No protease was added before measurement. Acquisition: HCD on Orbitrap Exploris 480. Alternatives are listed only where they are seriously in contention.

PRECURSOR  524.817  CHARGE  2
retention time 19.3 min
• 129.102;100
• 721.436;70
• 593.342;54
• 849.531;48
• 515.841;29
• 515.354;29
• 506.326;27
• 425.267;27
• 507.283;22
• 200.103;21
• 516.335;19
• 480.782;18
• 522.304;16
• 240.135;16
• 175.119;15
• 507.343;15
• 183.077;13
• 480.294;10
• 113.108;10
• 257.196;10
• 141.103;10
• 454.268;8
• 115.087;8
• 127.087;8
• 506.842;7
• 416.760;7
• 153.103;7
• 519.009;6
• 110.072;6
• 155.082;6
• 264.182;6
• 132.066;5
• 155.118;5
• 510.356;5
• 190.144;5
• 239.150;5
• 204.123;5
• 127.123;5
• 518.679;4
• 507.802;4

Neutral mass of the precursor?
Using (m/z − 1.00728) × 2, the mass is 1047.619 Da.

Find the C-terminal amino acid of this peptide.
Arginine, symbol R.

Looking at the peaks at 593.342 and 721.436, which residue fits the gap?
Gap: 128.094 | Match: lysine (K) | Residue mass: 128.095

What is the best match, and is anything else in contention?
AQKKASFLR (99%)

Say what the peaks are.
175.119 y1 | 522.304 y4 | 593.342 y5 | 721.436 y6 | 849.531 y7 | 425.267 y7^2 | 200.103 b2 | 416.760 y7-17^2 | 480.294 y8-18^2 | 480.782 y8-17^2 | 183.077 b2-17 | 257.196 int KK